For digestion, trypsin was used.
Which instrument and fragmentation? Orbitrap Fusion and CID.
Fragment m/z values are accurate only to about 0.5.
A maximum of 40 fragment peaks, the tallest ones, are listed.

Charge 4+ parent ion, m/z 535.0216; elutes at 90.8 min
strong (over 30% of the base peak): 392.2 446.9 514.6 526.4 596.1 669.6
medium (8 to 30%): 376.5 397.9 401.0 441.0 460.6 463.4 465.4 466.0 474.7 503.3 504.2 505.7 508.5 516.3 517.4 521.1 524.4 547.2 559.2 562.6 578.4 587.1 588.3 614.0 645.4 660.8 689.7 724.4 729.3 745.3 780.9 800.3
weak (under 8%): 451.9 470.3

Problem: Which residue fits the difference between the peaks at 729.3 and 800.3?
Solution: With a residue mass of 71.0, alanine (A) matches the gap of 71.0.

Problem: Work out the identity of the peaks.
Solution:
m/z 376.5: y1 +K[TMT6plex]
m/z 463.4: y2 +S
m/z 578.4: y3 +D
m/z 514.6: y7 2+
m/z 596.1: y8 2+ +Y
m/z 669.6: y9 2+ +F
m/z 446.9: y9 3+
m/z 470.3: y10 3+ +A
m/z 729.3: b7
m/z 800.3: b8 +A
m/z 401.0: b8 2+
m/z 745.3: b13 2+

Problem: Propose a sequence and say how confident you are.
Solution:
1. ANSHFATAFYQHLADSK[TMT6plex] (prob. 99%)

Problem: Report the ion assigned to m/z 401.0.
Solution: The m/z 401.0 peak is b8 2+, meaning the first 8 residues (ANSHFATA), charge 2+.